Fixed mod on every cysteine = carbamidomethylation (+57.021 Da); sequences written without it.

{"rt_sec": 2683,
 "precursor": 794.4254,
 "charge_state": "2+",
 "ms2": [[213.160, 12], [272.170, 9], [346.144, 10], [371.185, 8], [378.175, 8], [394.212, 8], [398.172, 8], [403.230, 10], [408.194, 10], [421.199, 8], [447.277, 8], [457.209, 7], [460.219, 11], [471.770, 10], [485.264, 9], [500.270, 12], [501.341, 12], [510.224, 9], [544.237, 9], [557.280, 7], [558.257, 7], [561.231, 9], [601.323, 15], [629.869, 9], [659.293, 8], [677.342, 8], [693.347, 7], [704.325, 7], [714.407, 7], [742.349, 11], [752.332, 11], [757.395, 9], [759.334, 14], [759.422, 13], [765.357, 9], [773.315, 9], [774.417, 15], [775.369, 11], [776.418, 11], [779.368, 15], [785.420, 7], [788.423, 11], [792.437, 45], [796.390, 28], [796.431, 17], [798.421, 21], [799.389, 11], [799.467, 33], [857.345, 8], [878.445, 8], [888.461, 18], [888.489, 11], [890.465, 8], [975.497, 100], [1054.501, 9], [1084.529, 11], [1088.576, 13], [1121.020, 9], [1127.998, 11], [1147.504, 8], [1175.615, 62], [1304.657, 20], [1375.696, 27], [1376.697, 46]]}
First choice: VIAESLSEEEIAGLK
Posterior probability: 99%
Modifications: none; Molecular formula: C69H118N16O26; Monoisotopic mass: 1586.8403 Da; Backbone bonds with an ion: 8 of 14; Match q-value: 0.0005; Measured neutral mass: 1586.836 Da; Order taken from the database: V1-I2, I11-K15
Ions assigned: y5 (501.34); y7 (759.42); y8 (888.46); y9 (975.50); y10 (1088.58); y11 (1175.62); y12 (1304.66); y13 (1375.70); b2 (213.16); b5 (500.27); precursor-H2O 2+ (785.42)

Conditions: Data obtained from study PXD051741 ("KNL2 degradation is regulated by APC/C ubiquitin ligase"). The sample under study is from Arabidopsis thaliana. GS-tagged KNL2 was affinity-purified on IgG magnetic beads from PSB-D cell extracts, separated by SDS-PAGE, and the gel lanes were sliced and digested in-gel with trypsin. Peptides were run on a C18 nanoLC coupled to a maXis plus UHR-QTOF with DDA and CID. Recorded for this sample: extract: IgG bead affinity purification, in-gel tryptic digest. Digestion protease: trypsin. Acquired on maXis.